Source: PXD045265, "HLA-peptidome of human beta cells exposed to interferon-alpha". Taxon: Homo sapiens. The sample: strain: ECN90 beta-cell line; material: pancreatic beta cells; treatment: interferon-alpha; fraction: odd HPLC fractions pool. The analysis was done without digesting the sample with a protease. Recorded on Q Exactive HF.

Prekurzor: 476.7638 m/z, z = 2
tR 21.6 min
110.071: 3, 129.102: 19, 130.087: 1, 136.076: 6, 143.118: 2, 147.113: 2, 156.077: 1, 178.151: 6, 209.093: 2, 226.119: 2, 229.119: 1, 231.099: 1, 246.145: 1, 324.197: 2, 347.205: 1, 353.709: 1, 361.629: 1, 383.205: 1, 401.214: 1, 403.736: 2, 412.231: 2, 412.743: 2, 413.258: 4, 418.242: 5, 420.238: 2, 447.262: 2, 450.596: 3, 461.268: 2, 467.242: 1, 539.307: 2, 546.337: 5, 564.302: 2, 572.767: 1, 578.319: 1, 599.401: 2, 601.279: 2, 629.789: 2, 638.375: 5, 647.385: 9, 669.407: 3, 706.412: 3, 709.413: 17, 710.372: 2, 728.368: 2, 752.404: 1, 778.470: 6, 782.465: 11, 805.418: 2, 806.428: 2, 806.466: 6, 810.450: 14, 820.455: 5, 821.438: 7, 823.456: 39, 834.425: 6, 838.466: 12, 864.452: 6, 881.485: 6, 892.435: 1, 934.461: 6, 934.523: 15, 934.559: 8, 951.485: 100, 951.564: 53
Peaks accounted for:
347.205 → y3 +TAR
418.242 → y4 +A
546.337 → y5 +K
647.385 → y6 +T
324.197 → y6^2+
810.450 → y7 +Y
881.485 → y8 +A
401.214 → y4-17
864.452 → y8-17
136.076 → immonium Y
First choice: AAYTKATAR 90%
PTMs: none
Chemical formula: C41H69N13O13
Theoretical neutral mass: 951.5138 Da
Error: -0.8 ppm
Share of listed intensity explained: 12%
Bond coverage: 6 of 8
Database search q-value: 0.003
Order not shown by the fragments: T7-R9